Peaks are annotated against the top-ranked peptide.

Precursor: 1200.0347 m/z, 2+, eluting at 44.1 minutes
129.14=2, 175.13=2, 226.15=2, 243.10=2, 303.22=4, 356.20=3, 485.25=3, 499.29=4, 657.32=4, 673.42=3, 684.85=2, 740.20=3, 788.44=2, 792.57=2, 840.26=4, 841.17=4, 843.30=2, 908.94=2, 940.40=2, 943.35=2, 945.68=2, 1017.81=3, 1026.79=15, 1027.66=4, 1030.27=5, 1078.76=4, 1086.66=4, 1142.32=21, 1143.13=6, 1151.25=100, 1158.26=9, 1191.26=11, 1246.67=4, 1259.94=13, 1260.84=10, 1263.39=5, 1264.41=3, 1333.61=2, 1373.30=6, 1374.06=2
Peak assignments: {"129.14": "y1-H2O", "226.15": "b2-NH3", "243.10": "b2", "303.22": "y3", "356.20": "b3", "485.25": "b4", "499.29": "y5-H2O", "657.32": "b6", "673.42": "y6", "788.44": "y7", "940.40": "b9-H3PO4", "1030.27": "y19-H3PO4++", "1151.25": "p-H3PO4++", "1191.26": "p-H2O++", "1246.67": "y11"}
Match: NKLEGDS(ph)DVDSELEDRVDGVK
ID confidence: fairly high, 90%
Modified residues: phosphorylation on S7 | Theoretical neutral mass: 2398.0537 Da | Cleavages seen: 8 of 20 | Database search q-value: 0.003 | From protein: Unconventional myosin-XVIIIa (Myo18a, Q9JMH9) | Taxon: Mus musculus | Measured neutral mass: 2398.055 Da | Order taken from the database: N1-K2, G5-D6, S7-D10, S11-E14, R16-D18, G19-K21

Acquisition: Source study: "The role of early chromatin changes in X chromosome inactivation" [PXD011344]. Sample source (organism): Mus musculus. Peptides were generated by digestion with trypsin. Spectra were acquired by HCD fragmentation; the instrument was Orbitrap Fusion. MS2 resolution: low (0.5 m/z tolerance).